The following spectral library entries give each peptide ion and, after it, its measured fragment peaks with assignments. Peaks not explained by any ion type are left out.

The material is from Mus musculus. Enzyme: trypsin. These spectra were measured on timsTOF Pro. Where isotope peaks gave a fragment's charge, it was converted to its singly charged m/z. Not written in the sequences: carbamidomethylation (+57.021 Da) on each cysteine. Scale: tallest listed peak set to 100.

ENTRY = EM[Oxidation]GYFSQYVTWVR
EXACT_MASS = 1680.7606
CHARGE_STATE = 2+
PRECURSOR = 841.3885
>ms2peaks
316.095|25 [b3-H2O]
460.259|13 [y3]
469.172|22 [a4]
497.161|9 [b4]
561.316|21 [y4]
660.380|53 [y5]
823.444|30 [y6]
951.505|14 [y7]
1038.530|100 [y8]
1185.601|44 [y9]
1405.710|8 [y11]
$$$$
Match confidence: confident